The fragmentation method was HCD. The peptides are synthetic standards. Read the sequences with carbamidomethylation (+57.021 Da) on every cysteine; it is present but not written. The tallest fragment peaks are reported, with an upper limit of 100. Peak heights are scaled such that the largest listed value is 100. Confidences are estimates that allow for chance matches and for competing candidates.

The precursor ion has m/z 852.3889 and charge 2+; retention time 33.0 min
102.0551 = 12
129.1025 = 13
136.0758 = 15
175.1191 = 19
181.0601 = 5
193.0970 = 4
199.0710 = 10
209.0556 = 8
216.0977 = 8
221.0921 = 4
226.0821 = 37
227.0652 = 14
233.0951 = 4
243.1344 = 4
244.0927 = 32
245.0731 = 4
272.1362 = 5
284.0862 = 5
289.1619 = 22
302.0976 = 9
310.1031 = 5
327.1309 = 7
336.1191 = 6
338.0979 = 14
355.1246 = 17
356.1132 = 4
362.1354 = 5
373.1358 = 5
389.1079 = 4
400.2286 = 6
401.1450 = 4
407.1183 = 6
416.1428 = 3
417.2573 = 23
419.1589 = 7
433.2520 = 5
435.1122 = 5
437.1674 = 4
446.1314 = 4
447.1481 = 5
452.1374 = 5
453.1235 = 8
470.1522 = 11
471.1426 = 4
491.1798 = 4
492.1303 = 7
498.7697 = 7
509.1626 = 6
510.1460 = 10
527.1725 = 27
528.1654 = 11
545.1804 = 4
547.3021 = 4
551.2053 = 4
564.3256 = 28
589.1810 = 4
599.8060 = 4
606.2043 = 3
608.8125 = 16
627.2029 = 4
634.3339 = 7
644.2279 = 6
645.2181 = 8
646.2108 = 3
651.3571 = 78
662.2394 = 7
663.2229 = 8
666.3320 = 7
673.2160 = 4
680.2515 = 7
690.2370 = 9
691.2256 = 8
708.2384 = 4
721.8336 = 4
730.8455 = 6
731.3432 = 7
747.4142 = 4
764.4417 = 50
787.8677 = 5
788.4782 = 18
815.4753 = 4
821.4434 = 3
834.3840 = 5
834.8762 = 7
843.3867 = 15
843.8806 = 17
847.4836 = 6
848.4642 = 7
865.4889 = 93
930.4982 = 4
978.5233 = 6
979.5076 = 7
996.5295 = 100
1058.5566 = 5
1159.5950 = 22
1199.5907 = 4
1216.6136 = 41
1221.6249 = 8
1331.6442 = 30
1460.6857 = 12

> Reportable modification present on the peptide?
No modification to report.

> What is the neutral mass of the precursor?
1702.763 Da, calculated as (m/z − 1.00728) × 2.

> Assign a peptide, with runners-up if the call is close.
1. ENEDGYMTLSFKNR (confidence 99%)

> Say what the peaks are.
y8	996.5295
y7	865.4889
y5	651.3571
y6	764.4417
y10	1216.6136
b2-H2O	226.0821
b2	244.0927
y11	1331.6442
y4	564.3256
b5-H2O	527.1725
y3	417.2573
y9	1159.5950
y2	289.1619
y1	175.1191
prec-NH3²⁺	843.8806
b3-H2O	355.1246
y10²⁺	608.8125
imm Y	136.0758
prec-H2O²⁺	843.3867
b2-NH3	227.0652
y12	1460.6857
a1	102.0551
b4-H2O	470.1522
internal EDG	302.0976
b6-H2O	690.2370
a2	216.0977
b6-NH3	691.2256
y5-NH3	634.3339
y8-NH3	979.5076
y7-NH3	848.4642
y12²⁺+i	731.3432
y8²⁺	498.7697
internal DGY	336.1191
y3-NH3	400.2286
y12²⁺	730.8455
y8-H2O	978.5233
y7-H2O	847.4836
internal EDG-H2O	284.0862
b3	373.1358
y2-NH3	272.1362
y13²⁺	787.8677
y7²⁺	433.2520
y10-NH3	1199.5907
y12-H2O²⁺	721.8336
y4-NH3	547.3021
b3-NH3	356.1132
y10-H2O²⁺	599.8060
internal GY-CO	193.0970
y6-NH3	747.4142
internal MT	233.0951
internal GY	221.0921
b5	545.1804
internal NEDG	416.1428
Likely interfering peptide: ELIKYQDSVVNIQR, charge 2, m/z 852.97; its peaks: b2 243.1344, y7 815.4753, y8 930.4982, y9 1058.5566, y10 1221.6249